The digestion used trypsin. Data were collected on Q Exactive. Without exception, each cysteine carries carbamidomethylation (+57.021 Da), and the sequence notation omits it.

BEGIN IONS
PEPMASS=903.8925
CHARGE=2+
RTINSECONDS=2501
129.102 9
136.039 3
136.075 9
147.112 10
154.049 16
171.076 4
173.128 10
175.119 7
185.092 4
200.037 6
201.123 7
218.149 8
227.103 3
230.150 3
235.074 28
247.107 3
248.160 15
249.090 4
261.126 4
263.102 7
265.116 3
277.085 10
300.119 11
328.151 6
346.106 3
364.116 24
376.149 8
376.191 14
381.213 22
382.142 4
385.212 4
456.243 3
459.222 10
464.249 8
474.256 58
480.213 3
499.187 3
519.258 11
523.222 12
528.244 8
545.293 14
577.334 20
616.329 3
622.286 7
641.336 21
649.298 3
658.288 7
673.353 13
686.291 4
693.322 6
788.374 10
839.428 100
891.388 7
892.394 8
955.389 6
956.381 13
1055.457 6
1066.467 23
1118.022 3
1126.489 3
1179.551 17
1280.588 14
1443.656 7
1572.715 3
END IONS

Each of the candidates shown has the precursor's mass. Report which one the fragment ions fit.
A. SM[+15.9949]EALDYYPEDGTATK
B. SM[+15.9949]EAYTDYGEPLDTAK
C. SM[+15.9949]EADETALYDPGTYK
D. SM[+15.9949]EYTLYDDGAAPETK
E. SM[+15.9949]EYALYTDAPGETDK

D; SM[+15.9949]EYTLYDDGAAPETK. Compare the matched b and y ions: 6 for A, 6 for B, 5 for C, 14 for D and 6 for E.

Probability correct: 99%
Ion assignments: y1-18 (129.102); Y immonium (136.075); y1 (147.112); b2-64 (171.076); y2-18 (230.150); b2 (235.074); y2 (248.160); b3-64 (300.119); PET internal (328.151); b3-18 (346.106); b3 (364.116); y4-18 (456.243); y4 (474.256); y5 (545.293); y6 (616.329); y7 (673.353); y8 (788.374); y10 (1066.467); y11 (1179.551); y12 (1280.588); y13 (1443.656); y14 (1572.715)